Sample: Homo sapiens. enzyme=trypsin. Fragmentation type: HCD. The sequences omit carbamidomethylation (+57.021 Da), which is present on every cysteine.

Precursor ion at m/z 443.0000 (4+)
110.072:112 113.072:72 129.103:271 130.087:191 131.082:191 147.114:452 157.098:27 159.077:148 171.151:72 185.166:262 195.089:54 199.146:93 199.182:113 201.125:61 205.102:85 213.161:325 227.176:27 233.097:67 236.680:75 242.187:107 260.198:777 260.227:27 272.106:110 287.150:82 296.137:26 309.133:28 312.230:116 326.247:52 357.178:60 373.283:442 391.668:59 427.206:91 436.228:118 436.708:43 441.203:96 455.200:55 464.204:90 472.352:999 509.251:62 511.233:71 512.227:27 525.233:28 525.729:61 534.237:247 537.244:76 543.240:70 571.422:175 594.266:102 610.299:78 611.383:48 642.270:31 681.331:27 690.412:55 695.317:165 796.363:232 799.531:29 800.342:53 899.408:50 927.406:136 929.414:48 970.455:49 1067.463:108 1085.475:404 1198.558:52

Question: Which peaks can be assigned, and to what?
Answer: 110.07: imm. H; 129.10: y1-H2O; 130.09: y1-NH3; 131.08: a2; 147.11: y1; 159.08: b2; 171.15: internal VV-CO; 185.17: internal LV-CO; 195.09: internal GH; 199.15: internal VV; 199.18: internal IL-CO; 205.10: internal TM-CO; 213.16: internal LV; 227.18: internal IL; 233.10: internal TM; 236.68: y4++; 242.19: y2-H2O; 260.20: y2; 272.11: b3-H2O; 296.14: internal TGH; 309.13: internal GHN; 312.23: internal LVV; 326.25: internal VIL; 373.28: y3; 391.67: b8-H2O++; 441.20: b9-H2O++; 472.35: y4; 534.24: b11-H2O++; 543.24: b11++; 571.42: y5; 799.53: y7; 800.34: b8; 899.41: b9; 970.46: b10; 1067.46: b11-H2O; 1085.48: b11; 1198.56: b12

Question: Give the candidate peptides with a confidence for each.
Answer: GTMTTGHNVADLVVILK
Conf.: 99%